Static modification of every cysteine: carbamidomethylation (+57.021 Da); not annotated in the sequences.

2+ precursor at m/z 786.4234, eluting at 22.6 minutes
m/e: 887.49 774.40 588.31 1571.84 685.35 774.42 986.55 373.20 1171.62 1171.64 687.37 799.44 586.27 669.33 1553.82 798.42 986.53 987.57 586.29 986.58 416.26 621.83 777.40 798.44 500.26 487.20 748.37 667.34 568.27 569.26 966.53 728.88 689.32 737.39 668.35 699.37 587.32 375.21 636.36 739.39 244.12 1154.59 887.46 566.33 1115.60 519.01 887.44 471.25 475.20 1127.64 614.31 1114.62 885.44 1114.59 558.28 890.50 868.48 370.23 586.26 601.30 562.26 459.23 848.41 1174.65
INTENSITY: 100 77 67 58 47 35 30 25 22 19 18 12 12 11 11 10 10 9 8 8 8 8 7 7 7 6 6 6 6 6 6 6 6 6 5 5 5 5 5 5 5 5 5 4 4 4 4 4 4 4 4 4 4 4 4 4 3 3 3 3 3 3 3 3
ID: VSDVGQVLSVGDGIAR
Posterior probability: 99%
PTMs: none
Elemental formula: C66H114N20O24
Matched intensity: 50%
Bonds covered: 8 of 15
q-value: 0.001
Species: Caulobacter vibrioides
Observed mass: 1570.832 Da
Peptide ends: one end was not made by the enzyme
Stretches of unproven order: V1-V4, G11-D12, G13-R16
Labelled peaks: y4 (416.26); b6-H2O (568.27); b6-NH3 (569.26); b6 (586.29); y6 (588.31); b7-H2O (667.34); b7 (685.35); y7 (687.37); y8 (774.42); b8 (798.44); y9 (887.49); b10-H2O (966.53); y10 (986.58); y11 (1114.62); y12 (1171.64); p (1571.84)

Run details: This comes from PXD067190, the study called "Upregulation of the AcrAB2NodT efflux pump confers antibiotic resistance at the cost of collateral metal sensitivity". The biological material was derived from Caulobacter vibrioides. Sample conditions: material: whole cells (total protein fraction). Peptides were generated by digestion with trypsin. MS instrument: timsTOF Pro.